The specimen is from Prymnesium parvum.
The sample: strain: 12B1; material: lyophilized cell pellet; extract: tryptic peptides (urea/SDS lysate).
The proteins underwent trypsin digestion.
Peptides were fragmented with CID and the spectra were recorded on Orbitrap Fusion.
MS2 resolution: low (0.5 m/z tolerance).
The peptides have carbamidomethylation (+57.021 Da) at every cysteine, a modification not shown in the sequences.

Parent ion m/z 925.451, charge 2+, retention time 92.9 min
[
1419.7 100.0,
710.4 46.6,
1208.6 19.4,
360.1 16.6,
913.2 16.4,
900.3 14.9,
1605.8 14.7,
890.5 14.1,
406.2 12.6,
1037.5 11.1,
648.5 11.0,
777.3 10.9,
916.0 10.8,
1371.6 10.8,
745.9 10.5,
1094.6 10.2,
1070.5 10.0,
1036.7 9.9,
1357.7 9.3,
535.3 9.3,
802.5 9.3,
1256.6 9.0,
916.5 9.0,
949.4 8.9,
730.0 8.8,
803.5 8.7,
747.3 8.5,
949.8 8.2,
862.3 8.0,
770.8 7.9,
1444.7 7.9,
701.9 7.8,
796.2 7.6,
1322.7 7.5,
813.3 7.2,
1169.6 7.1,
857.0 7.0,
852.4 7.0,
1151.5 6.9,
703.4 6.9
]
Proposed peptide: MIDAPNGGGFLEIETASK, 99%
Modified residues: none
Formula: C80H128N20O28S
Explained intensity: 63%
Cleavages seen: 13 of 17
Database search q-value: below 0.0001
Source protein: Calmodulin (AB1Y20_001329, A0AB34KD48)
Protein positions: 1068-1085
Species: Prymnesium parvum
Measured neutral mass: 1848.887 Da
Peak annotations:
1419.7 → y14
710.4 → y14++
1208.6 → y12
360.1 → b3
1605.8 → y16
890.5 → y8
406.2 → y4
1037.5 → y9
648.5 → y6
777.3 → y7
745.9 → y15++
1094.6 → y10
535.3 → y5
916.5 → prec-H2O++
1444.7 → b14
796.2 → b9-NH3
1322.7 → y13
813.3 → b9
1151.5 → y11